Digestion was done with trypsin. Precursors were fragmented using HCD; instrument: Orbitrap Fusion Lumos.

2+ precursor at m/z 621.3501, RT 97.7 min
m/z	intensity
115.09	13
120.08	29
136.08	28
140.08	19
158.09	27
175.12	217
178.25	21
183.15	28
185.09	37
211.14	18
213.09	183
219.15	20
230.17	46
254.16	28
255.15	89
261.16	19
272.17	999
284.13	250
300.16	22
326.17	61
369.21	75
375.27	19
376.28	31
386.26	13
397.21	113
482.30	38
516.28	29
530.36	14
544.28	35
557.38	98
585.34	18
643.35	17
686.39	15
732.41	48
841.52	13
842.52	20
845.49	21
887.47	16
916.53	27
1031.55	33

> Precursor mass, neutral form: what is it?
1240.686 Da, the result of (m/z minus 1.00728) times 2.

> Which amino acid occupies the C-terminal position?
R (arginine).

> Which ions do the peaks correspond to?
175.12 y1 | 272.17 y2 | 585.34 y5 | 732.41 y6 | 845.49 y7 | 916.53 y8 | 1031.55 y9 | 516.28 y9++ | 211.14 b2 | 326.17 b3 | 397.21 b4 | 158.09 y1-NH3 | 254.16 y2-H2O | 255.15 y2-NH3 | 183.15 a2 | 369.21 a4 | 185.09 internal PD-CO | 213.09 internal PD | 261.16 internal LF | 284.13 internal PDA | 300.16 internal DAL | 544.28 internal PDALF | 643.35 internal PDALFV | 120.08 immonium F

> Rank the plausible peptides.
{"LPDALFVVDPR": "firm"}

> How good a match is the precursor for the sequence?
The error is +3.3 ppm relative to the theoretical m/z of 621.3481.